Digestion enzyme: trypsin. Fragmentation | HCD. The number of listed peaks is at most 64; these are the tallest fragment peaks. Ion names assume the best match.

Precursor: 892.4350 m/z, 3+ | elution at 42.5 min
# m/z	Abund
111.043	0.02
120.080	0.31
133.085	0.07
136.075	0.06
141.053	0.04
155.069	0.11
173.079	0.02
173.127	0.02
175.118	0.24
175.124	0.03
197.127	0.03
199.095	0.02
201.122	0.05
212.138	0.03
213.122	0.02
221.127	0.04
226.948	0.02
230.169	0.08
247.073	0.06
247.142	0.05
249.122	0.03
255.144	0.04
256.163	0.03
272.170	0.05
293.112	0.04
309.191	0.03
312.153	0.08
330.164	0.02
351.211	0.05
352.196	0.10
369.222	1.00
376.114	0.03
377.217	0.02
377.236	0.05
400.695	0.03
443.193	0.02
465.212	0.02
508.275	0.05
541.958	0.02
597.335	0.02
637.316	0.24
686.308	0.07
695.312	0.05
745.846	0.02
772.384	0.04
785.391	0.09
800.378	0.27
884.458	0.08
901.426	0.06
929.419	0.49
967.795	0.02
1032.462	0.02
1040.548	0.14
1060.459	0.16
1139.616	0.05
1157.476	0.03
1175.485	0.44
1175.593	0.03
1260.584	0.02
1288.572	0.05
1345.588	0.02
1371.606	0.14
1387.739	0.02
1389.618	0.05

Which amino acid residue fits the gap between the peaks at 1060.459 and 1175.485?
A residue mass of 115.027, that of aspartate (D), matches the observed gap of 115.026.

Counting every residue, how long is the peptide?
Length: 21 residues.

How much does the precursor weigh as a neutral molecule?
Neutral mass: 2674.283 Da; formula: (m/z − 1.00728) × 3.

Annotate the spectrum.
- y1, 175.12
- y2, 272.17
- y3, 369.22
- y5, 597.34
- y7, 785.39
- y8, 884.46
- y10, 1040.55
- y11, 1139.62
- y13, 1387.74
- b1, 377.24
- b2, 508.28
- b3, 637.32
- b4, 800.38
- b5, 929.42
- b6, 1060.46
- b7, 1175.49
- b8, 1288.57
- b9, 1389.62
- y2-NH3, 255.14
- y3-H2O, 351.21
- y3-NH3, 352.20
- b7-H2O, 1157.48
- b9-H2O, 1371.61
- a4, 772.38
- a5, 901.43
- a6, 1032.46
- internal TF-CO, 221.13
- internal MD, 247.07
- internal FV, 247.14
- internal TF, 249.12
- internal VGV, 256.16
- internal EY, 293.11
- internal DLT-H2O, 312.15
- internal DLT, 330.16
- internal EMD, 376.11
- imm F, 120.08
- imm Y, 136.08
- tag ion, 230.17

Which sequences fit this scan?
[+229.1629]-FMEYEMDLTFVGVVGMLDPPR - almost certain

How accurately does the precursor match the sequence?
Computed m/z 892.4422, giving -8.1 ppm error.